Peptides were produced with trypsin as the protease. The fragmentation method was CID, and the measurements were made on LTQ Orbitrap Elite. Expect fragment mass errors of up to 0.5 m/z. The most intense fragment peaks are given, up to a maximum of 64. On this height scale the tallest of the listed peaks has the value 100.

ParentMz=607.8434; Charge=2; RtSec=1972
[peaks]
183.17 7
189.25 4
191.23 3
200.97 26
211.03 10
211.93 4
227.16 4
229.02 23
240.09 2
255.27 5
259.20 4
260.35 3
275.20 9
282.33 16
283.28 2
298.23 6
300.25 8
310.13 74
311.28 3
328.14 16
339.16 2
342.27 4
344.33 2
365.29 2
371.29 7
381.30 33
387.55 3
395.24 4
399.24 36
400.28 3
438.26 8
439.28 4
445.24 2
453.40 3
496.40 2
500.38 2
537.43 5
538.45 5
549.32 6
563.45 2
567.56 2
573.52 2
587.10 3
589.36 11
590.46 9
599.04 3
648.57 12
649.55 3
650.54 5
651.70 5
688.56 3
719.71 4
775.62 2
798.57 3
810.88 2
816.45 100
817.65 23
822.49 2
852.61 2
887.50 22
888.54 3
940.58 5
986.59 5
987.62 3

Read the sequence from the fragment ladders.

Converting the precursor at m/z 607.8434 (2+) to neutral mass gives 1213.672 Da.

y series, C-terminal end first, starting from the mass of water plus a proton (19.018):
y2 275.20: +256.18 = tentatively K/Q + K/Q
y3 438.26: +163.06 = Y
y5 648.57: +210.31 = tentatively L/I + P, order unknown
y7 816.45: +167.88 = tentatively A + P, order unknown
y8 887.50: +71.05 = A
y9 986.59: +99.09 = V
The gap from the last y ion to the whole peptide (MH+) is 228.09, which corresponds to tentatively D + L/I, or E + V, or M + P, or N + N, order unknown

b ladder (N-terminus first), start = proton (1.007):
b2 229.02: +228.01 = tentatively D + L/I, or E + V, or M + P, or N + N, order unknown
b3 328.14: +99.12 = V
b4 399.24: +71.10 = A
b5 496.40: +97.16 = P
b(n) 940.58: +444.18 = a gap, not read here
How far from the last b ion to MH+ minus water? 256.09 = tentatively K/Q + K/Q

b 496.40 plus y 648.57 differs from the neutral mass plus two protons by 70.72 = A

Partial sequence: <gap 228.01>VAPA<gap 210.31>Y<gap 256.18>.

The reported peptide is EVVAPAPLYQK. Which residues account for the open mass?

Gap 228.01 -> EV (228.111)
Gap 210.31 -> PL (210.137)
Gap 256.18 -> QK (256.154)
Peptide mass: 1213.671 Da (calculated).

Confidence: 99%
Ions assigned:
- 275.20: y(2) +QK
- 438.26: y(3) +Y
- 648.57: y(5) +PL
- 816.45: y(7) +PA
- 887.50: y(8) +A
- 986.59: y(9) +V
- 229.02: b(2) +EV
- 328.14: b(3) +V
- 399.24: b(4) +A
- 496.40: b(5) +P
- 940.58: b(9)
- 211.03: b(2)-H2O
- 310.13: b(3)-H2O
- 381.30: b(4)-H2O
- 549.32: b(6)-H2O
- 300.25: a(3)
- 371.29: a(4)
- 400.28: b(4) isotope
- 649.55: y(5) isotope
- 888.54: y(8) isotope
- 987.62: y(9) isotope